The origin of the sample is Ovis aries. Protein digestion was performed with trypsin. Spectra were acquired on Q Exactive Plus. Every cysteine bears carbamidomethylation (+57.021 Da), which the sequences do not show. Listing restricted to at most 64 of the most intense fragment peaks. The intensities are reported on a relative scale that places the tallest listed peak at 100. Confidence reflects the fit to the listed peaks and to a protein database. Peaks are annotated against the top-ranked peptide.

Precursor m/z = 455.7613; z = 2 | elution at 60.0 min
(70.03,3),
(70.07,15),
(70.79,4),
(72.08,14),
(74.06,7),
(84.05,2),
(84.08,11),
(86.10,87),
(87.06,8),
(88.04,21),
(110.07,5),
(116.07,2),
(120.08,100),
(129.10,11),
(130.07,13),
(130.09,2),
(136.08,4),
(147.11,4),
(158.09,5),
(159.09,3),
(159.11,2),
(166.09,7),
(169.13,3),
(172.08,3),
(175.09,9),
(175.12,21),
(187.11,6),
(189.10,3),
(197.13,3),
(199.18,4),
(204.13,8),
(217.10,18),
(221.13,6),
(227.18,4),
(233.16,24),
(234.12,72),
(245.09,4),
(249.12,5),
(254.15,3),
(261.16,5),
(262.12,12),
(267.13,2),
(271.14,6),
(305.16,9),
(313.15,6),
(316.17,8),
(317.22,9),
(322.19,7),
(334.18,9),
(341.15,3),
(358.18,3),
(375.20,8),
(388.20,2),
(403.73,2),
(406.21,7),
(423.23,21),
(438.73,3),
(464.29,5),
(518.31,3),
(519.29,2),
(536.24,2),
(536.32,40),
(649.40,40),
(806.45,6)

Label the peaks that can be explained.
175.12: y1 +R
322.19: y2 +F
423.23: y3 +T
536.32: y4 +L
649.40: y5 +L
262.12: b2 +NF
375.20: b3 +L
158.09: y1-NH3
305.16: y2-NH3
406.21: y3-NH3
518.31: y4-H2O
519.29: y4-NH3
245.09: b2-NH3
358.18: b3-NH3
87.06: a1
234.12: a2
199.18: int. LL-CO
221.13: int. TF-CO
227.18: int. LL
233.16: int. FL-CO
249.12: int. TF
261.16: int. FL
74.06: immonium T
86.10: immonium L/I
120.08: immonium F

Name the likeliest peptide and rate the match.
NFLLTFR
Reliability: very high, 99%

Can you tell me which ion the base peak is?
The peak at m/z 120.08 is assigned to immonium F, which represents the immonium ion of phenylalanine.

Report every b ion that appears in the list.
b2 and b3.